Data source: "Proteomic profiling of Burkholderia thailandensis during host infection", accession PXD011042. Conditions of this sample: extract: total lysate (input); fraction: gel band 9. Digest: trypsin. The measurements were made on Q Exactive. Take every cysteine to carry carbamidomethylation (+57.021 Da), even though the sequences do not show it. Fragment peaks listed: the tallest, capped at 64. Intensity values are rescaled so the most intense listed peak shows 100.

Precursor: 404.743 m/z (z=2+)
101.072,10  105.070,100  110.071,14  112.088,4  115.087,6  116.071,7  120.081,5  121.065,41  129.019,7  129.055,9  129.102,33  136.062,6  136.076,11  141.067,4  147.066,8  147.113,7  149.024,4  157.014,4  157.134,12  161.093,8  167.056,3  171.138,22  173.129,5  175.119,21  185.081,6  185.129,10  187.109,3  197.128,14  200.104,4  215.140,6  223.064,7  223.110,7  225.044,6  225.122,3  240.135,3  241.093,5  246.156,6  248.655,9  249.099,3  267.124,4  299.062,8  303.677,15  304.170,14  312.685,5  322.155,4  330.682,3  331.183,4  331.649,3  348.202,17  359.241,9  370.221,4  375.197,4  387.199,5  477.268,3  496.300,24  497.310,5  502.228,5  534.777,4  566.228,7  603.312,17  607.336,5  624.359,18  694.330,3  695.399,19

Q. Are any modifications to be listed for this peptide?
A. Modifications to report: none.

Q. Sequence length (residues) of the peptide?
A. Peptide length = 7 residues.

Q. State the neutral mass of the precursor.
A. 807.471 Da; that is (m/z − 1.00728) times 2.

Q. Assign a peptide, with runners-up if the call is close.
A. IAQHLAR (very high)

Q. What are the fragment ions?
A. 496.300: y4, 175.119: y1, 695.399: y6, 624.359: y5, 348.202: y6++, 304.170: y5-NH3++, 110.071: H immonium, 157.134: a2, 101.072: Q immonium, 185.129: b2, 248.655: y4++, 359.241: y3, 246.156: y2, 607.336: y5-NH3, 312.685: y5++, 112.088: R-NH3 immonium

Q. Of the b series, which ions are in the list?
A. b2.

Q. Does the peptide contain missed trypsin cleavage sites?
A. Missed sites: 0.

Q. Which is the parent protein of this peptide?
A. O-acetylhomoserine aminocarboxypropyltransferase/cysteine synthase family protein (C7S16_5392, A0AAW9CQ54, Burkholderia thailandensis), residues 311 to 317 (other genes whose proteins hold it: 2).

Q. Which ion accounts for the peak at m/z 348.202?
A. The peak at m/z 348.202 is the ion y6++, which here means the last 6 residues (AQHLAR), charge 2+.